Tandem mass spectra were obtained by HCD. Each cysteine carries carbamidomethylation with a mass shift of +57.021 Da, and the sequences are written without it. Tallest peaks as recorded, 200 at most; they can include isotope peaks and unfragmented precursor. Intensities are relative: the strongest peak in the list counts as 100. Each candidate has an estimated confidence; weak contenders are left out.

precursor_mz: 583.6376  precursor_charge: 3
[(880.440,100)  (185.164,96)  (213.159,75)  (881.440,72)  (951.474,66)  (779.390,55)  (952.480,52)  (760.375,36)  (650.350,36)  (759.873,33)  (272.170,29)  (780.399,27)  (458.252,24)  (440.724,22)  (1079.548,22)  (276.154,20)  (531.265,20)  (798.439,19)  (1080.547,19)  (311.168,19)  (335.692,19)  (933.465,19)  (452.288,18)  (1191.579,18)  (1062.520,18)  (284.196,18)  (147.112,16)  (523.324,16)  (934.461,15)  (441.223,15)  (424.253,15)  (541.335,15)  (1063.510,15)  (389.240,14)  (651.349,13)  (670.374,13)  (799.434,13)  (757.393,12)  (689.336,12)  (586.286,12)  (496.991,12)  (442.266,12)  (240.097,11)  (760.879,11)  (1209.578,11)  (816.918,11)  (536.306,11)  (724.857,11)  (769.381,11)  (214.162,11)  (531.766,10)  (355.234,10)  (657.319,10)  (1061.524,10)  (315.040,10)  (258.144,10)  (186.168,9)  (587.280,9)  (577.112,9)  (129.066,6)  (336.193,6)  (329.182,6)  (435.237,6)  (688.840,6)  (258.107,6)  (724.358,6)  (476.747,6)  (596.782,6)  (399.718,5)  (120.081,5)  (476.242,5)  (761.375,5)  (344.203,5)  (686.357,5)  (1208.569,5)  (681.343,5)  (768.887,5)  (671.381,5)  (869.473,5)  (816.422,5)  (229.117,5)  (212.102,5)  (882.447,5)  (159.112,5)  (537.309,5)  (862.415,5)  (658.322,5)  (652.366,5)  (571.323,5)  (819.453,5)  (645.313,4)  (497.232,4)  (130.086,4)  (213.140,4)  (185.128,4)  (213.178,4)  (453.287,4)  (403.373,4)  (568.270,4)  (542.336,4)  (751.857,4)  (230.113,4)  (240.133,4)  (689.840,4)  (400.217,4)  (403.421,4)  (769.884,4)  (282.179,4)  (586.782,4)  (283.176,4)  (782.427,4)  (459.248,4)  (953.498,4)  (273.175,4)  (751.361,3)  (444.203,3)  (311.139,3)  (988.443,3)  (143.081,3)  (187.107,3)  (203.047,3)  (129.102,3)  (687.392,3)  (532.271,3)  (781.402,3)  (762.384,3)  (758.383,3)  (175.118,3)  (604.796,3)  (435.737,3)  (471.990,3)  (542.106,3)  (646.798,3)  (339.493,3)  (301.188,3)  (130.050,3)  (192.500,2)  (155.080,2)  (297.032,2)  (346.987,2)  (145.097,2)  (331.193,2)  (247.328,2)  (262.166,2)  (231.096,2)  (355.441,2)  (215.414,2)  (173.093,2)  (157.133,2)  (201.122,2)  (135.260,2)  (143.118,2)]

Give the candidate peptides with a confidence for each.
VLAASVEQATQ[Deamidated]NFLEK
Posterior probability: 0.98
Not ruled out: nothing close

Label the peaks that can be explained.
Imm-F 120.081
y1-H2O 129.102
y1-NH3 130.086
int(AA) 143.081
int(AT-CO) 145.097
y1 147.112
int(AT-H2O) 155.080
int(LA-CO) 157.133
int(SV-CO) 159.112
int(AT) 173.093
int(LA) 185.128
a2 185.164
a2 iso1 186.168
int(SV) 187.107
int(VE-CO) 201.122
int(AAS-H2O) 212.102
b2 213.159
b2 iso1 214.162
int(VE) 229.117
int(AAS) 230.113
int(TQ[Deamidated]) 231.096
int(EQ-H2O) 240.097
int(EQ) 258.107
y2-H2O 258.144
y2 276.154
b3 284.196
int(AASV) 329.182
b4 355.234
y3 389.240
b5-H2O 424.253
y7^2 440.724
y7^2 iso1 441.223
b5 442.266
y8^2 476.242
y8^2 iso1 476.747
b6-H2O 523.324
y9-H2O^2 531.265
y9-H2O^2 iso1 531.766
y9-H2O^2 iso2 532.271
y4 536.306
y4 iso1 537.309
b6 541.335
b6 iso1 542.336
y10^2 604.796
y11-H2O^2 645.313
y5 650.350
y5 iso1 651.349
b7-H2O 652.366
b7 670.374
b7 iso1 671.381
y12-H2O^2 688.840
y12-NH3^2 689.336
y12-NH3^2 iso1 689.840
y13-H2O^2 724.358
y13-NH3^2 724.857
y14-H2O^2 759.873
y14-NH3^2 760.375
y14-NH3^2 iso1 760.879
y14-NH3^2 iso2 761.375
y14^2 768.887
y6 779.390
y6 iso1 780.399
y6 iso2 781.402
b8 798.439
y15-H2O^2 816.422
y15-NH3^2 816.918
y7-H2O 862.415
b9 869.473
y7 880.440
y7 iso1 881.440
y7 iso2 882.447
y8-H2O 933.465
y8-H2O iso1 934.461
y8 951.474
y8 iso1 952.480
b10-NH3 953.498
y9-H2O 1061.524
y9-NH3 1062.520
y9 1079.548
y9 iso1 1080.547
y10 1208.569